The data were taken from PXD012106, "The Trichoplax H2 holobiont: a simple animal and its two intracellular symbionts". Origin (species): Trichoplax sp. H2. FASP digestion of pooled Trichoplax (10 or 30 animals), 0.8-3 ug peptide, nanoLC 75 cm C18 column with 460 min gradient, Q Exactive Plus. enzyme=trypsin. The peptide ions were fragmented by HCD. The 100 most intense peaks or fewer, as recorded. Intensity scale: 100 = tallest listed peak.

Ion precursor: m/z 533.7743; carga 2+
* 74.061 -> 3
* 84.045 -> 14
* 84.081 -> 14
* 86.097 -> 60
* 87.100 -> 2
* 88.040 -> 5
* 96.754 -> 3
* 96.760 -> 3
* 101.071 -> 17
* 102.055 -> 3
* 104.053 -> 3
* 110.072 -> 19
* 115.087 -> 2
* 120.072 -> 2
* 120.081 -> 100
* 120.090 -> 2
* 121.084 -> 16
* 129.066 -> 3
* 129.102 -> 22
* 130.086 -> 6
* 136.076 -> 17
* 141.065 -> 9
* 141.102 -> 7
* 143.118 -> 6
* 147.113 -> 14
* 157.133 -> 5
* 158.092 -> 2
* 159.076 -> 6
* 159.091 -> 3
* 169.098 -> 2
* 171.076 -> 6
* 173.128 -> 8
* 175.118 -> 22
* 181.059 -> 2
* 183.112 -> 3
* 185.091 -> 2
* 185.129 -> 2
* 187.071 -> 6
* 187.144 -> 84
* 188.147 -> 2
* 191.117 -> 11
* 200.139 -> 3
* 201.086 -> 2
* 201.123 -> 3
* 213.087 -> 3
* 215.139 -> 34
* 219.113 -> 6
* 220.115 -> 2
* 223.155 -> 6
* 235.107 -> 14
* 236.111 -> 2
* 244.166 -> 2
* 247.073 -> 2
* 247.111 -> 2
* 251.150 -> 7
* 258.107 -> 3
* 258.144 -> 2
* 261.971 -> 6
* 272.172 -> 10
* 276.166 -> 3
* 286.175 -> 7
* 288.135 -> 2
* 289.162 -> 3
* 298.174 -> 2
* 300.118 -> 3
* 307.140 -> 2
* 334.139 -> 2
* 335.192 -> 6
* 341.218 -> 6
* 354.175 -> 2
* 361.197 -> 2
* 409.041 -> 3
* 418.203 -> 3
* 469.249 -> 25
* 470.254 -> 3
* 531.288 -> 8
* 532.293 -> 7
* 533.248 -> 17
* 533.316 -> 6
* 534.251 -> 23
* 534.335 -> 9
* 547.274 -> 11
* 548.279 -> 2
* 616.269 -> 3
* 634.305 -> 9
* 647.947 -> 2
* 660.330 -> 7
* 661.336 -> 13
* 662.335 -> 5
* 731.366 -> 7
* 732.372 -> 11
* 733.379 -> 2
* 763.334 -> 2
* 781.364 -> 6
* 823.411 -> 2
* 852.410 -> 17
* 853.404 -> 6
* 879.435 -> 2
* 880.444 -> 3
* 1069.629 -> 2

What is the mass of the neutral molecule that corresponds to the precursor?
1065.534 Da [(m/z − 1.00728) × 2].

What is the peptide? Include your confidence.
TLAFSPDSTK
Confidence: 99%

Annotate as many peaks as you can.
74.061 (a1), 84.081 (imm. K-NH3), 86.097 (imm. L/I), 87.100 (imm. L/I isotope), 88.040 (imm. D), 120.081 (imm. F), 121.084 (imm. F isotope), 129.102 (y1-H2O), 130.086 (y1-NH3), 147.113 (y1), 157.133 (internal LA-CO), 185.091 (internal SP), 185.129 (internal LA), 187.144 (a2), 188.147 (a2 isotope), 191.117 (internal AF-CO), 213.087 (internal PD), 215.139 (b2), 219.113 (internal AF), 220.115 (internal AF isotope), 235.107 (internal FS), 236.111 (internal FS isotope), 286.175 (b3), 300.118 (internal SPD), 335.192 (y3), 547.274 (y5), 548.279 (y5 isotope), 634.305 (y6), 781.364 (y7), 852.410 (y8)
Likely also present: ADFAELNER [z=2] - 175.118 (y1), 187.071 (b2), 334.139 (b3), 418.203 (y3), 531.288 (y4), 660.330 (y5), 731.366 (y6)